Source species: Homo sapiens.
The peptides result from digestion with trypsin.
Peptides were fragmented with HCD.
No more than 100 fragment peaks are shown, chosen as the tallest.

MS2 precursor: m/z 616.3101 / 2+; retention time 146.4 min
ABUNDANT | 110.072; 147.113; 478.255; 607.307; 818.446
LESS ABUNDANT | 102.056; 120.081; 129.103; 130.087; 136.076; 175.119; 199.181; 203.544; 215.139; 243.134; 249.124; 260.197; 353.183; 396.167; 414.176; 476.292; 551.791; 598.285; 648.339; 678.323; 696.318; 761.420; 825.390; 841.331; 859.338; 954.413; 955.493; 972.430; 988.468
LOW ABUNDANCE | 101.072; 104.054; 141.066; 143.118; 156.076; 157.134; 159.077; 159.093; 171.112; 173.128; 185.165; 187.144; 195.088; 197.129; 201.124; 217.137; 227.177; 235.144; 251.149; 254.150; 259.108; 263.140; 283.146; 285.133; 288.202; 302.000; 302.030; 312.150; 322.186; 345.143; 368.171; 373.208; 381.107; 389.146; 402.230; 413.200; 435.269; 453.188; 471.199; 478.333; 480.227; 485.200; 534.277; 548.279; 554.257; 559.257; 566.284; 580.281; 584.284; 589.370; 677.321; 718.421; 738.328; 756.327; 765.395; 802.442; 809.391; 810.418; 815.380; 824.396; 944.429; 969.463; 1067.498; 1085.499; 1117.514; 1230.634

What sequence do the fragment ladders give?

The precursor has m/z 616.3101 and charge 2+, which gives a neutral mass of 1230.606 Da.

y ladder as read from the C-terminus, with water plus a proton (19.018) as the base:
y1 147.113: +128.095 = K
y2 260.197: +113.084 = L/I
y? 476.292: +216.095 = a gap, not read here
y? 648.339: +172.047 = tentatively D + G, order unknown
y? 761.420: +113.081 = L/I
y? 818.446: +57.026 = G
y? 955.493: +137.047 = H
Between the last y ion and the whole peptide (MH+): 276.12 = tentatively E + F, order unknown

b-ion series, N-terminus onward, starting at 1.007 (a proton):
b? 414.176: +413.169 = a gap, not read here
b? 471.199: +57.023 = G
b? 584.284: +113.085 = L/I
b? 756.327: +172.043 = tentatively D + G, order unknown
b? 859.338: +103.011 = C
b? 972.430: +113.092 = L/I
b? 1085.499: +113.069 = L/I
Beyond the last b ion, up to the whole peptide (MH+, less water): 128.10 = K

The steps fix {276.12}HGL{172.043}CLLK, where a mass stands for residues that they leave open. Mass does not tell L from I, so L stands for either.

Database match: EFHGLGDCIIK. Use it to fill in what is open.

276.12 = EF (calculated 276.111)
172.043 = GD (calculated 172.048)
Whole peptide: calculated 1230.607 Da, measured 1230.606.

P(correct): 99%
Peak labels: 102.056 (a1) | 110.072 (imm H) | 120.081 (imm F) | 129.103 (y1-H2O) | 130.087 (y1-NH3) | 143.118 (int(GL-CO)) | 147.113 (y1) | 171.112 (int(GL)) | 195.088 (int(HG)) | 199.181 (int(II-CO)) | 227.177 (int(II)) | 249.124 (a2) | 259.108 (b2-H2O) | 260.197 (y2) | 285.133 (int(FH)) | 312.150 (b6-H2O^2+) | 396.167 (b3-H2O) | 414.176 (b3) | 453.188 (b4-H2O) | 471.199 (b4) | 476.292 (y4) | 478.255 (y9^2+) | 551.791 (y10^2+) | 584.284 (b5) | 607.307 (parent-H2O^2+) | 648.339 (y6) | 738.328 (b7-H2O) | 756.327 (b7) | 761.420 (y7) | 818.446 (y8) | 841.331 (b8-H2O) | 859.338 (b8) | 944.429 (a9) | 954.413 (b9-H2O) | 955.493 (y9) | 972.430 (b9) | 1067.498 (b10-H2O) | 1085.499 (b10)